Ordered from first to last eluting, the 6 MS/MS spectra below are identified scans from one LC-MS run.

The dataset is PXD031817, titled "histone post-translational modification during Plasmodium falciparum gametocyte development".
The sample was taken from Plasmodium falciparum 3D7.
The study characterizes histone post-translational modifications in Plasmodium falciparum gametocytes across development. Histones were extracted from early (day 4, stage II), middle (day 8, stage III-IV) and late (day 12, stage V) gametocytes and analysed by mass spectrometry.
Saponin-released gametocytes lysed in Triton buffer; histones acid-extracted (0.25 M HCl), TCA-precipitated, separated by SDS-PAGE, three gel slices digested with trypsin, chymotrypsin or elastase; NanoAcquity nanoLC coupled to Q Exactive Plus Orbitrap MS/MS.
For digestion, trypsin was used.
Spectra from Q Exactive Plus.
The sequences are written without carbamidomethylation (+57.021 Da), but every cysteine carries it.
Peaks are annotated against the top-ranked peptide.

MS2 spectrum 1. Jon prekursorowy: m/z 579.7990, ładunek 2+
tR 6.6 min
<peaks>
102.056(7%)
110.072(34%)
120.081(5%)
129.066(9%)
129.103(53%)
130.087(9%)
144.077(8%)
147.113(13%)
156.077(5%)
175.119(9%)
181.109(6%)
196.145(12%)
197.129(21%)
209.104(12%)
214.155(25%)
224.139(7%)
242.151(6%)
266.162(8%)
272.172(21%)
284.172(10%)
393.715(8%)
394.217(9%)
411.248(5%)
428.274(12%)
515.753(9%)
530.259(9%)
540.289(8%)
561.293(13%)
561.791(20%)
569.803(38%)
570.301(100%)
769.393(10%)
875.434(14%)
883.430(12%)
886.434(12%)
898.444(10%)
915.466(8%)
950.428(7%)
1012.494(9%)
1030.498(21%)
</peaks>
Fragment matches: y_1 +K 147.113; y_2 +H 284.172; y_6 769.393; y_7 +N 883.430; y_8 +F 1030.498; y_8(2+) 515.753; b_7 875.434; b_8 +H 1012.494; y_1-H2O 129.103; y_1-NH3 130.087; y_2-H2O 266.162; E immonium 102.056; H immonium 110.072; F immonium 120.081
Peptide call: KFNNEELHK (99%)

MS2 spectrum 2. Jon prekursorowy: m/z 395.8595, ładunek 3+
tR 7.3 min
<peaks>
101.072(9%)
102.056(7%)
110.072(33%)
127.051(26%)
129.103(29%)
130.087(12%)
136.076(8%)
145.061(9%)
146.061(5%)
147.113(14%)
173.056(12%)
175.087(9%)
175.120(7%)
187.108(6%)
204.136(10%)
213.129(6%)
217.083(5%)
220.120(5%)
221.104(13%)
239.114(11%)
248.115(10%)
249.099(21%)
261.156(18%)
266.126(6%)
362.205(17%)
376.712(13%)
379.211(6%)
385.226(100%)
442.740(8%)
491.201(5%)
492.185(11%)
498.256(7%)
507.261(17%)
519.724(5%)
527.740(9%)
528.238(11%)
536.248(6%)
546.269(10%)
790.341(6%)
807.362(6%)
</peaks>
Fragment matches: y_1 +R 175.120; y_6(2+) 385.226; y_7(2+) +D 442.740; y_8(2+) +E 507.261; b_2 +GD 173.056; y_6-NH3(2+) 376.712; y_8-H2O(2+) 498.256; a_2 145.061; E immonium 102.056
Peptide call: GDEDPNRLNR (90%)

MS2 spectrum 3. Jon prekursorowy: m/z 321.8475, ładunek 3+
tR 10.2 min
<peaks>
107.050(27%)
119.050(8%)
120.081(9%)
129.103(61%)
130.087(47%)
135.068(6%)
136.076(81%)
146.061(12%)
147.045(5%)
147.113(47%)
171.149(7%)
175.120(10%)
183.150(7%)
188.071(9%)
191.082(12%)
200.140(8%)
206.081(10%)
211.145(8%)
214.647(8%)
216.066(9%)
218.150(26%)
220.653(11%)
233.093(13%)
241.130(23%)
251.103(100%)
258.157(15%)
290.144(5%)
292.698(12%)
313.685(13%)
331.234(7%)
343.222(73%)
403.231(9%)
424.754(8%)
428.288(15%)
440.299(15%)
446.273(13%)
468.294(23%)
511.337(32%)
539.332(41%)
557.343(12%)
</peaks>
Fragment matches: y_1 +K 147.113; y_2 +A 218.150; y_3 +L 331.234; y_4 +P 428.288; y_4(2+) 214.647; y_5(2+) +R 292.698; y_6(2+) +T 343.222; y_7(2+) +Y 424.754; y_1-H2O 129.103; y_1-NH3 130.087; y_2-H2O 200.140; a_2 251.103; PL-CO internal 183.150; PL internal 211.145; TR internal 258.157; TRPL internal 468.294; Y immonium 136.076
Peptide call: DYTRPLAK (99%)

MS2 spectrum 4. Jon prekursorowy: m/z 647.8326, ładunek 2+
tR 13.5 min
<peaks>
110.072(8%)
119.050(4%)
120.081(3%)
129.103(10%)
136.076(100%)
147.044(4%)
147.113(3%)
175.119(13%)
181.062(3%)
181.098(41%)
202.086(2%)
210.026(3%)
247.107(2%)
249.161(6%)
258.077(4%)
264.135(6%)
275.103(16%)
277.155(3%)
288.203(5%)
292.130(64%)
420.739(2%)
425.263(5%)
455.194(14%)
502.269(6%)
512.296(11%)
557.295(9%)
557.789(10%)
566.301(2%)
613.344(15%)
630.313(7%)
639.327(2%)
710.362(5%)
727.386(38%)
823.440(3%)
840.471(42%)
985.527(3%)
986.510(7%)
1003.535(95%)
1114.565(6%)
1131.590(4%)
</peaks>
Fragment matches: y_1 +R 175.119; y_2 +I 288.203; y_3 +H 425.263; y_4 +S 512.296; y_5 +T 613.344; y_6 +N 727.386; y_7 +L 840.471; y_7(2+) 420.739; y_8 +Y 1003.535; y_8(2+) 502.269; y_9 +Q 1131.590; y_9(2+) 566.301; b_2 +YQ 292.130; b_3 +Y 455.194; y_6-NH3 710.362; y_7-NH3 823.440; y_8-H2O 985.527; y_8-NH3 986.510; y_9-NH3 1114.565; y_9-H2O(2+) 557.295; y_9-NH3(2+) 557.789; b_2-NH3 275.103; a_2 264.135; YL-CO internal 249.161; YL internal 277.155; H immonium 110.072; Y immonium 136.076
Peptide call: YQYLNTSHIR (99%)

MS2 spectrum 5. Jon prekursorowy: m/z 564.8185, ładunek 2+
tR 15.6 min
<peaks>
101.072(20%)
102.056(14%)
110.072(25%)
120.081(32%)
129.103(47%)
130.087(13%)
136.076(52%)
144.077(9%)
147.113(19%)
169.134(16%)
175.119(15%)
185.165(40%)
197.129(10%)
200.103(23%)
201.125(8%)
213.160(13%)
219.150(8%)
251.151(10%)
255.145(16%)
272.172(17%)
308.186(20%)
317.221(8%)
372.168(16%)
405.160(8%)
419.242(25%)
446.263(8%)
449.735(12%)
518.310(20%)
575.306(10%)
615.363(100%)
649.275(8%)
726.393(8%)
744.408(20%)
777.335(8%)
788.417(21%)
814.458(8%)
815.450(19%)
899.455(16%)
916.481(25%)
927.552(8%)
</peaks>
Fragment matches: y_1 +K 147.113; y_3 +GL 317.221; y_4 +E 446.263; y_5 +E 575.306; y_7 +NV 788.417; y_8 +Q 916.481; b_2 +VL 213.160; y_1-H2O 129.103; y_1-NH3 130.087; y_8-NH3 899.455; y_8-H2O(2+) 449.735; a_2 185.165; Q immonium 101.072; E immonium 102.056
Peptide call: VLQNVEEGLK (99%)
Apparently also in the isolation window: YAHYNQTAEPVFPR, charge 3, m/z 564.94; its peaks: y_1 175.119; y_2 272.172; b_3 372.168; y_3 419.242; y_4 518.310; y_5 615.363; b_5 649.275; y_6 744.408; b_6 777.335; y_7 815.450

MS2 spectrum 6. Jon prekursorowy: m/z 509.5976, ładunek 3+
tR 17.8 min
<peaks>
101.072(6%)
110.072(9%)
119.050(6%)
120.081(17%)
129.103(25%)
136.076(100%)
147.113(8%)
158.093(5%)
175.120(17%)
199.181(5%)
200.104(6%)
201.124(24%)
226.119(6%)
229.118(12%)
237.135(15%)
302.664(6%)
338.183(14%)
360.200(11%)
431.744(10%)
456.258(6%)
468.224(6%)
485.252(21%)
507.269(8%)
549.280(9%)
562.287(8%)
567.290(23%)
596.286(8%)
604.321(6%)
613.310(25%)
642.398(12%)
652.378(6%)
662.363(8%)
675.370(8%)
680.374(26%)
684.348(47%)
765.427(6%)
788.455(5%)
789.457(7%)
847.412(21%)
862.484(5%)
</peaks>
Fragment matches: y_1 +R 175.120; y_3 +FY 485.252; y_4 +Q 613.310; y_5 +A 684.348; y_6 +Y 847.412; b_2 +VH 237.135; b_3 +T 338.183; b_5 +TQ 567.290; b_6 +L 680.374; y_1-NH3 158.093; y_3-NH3 468.224; y_4-NH3 596.286; b_5-H2O 549.280; b_6-H2O 662.363; a_6 652.378; AQ internal 200.104; Q immonium 101.072; H immonium 110.072; F immonium 120.081; Y immonium 136.076
Peptide call: VHTTQLYAQFYR (99%)